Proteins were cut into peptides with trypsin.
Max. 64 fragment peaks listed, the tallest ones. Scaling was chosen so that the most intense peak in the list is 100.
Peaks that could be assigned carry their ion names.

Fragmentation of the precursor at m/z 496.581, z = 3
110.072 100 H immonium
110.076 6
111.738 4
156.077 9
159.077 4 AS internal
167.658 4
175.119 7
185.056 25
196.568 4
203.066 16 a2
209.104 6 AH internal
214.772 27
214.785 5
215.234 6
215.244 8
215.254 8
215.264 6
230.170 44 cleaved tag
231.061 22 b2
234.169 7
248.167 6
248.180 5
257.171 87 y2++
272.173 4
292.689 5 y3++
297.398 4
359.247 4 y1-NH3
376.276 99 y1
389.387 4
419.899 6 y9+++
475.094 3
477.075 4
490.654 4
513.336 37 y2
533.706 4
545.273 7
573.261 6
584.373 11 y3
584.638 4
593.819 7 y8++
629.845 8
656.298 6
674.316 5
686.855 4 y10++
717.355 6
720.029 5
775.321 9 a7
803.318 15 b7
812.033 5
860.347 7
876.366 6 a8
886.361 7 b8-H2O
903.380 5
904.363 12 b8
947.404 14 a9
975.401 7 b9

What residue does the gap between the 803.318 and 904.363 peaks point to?
The gap is 101.045, which matches threonine (T), residue mass 101.048.

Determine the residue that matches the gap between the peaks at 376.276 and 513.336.
The distance between the peaks is 137.060, which fits the residue mass of histidine (H), 137.059.

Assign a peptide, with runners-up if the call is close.
DDASREETAHK[+229.1629]
Certainty: secure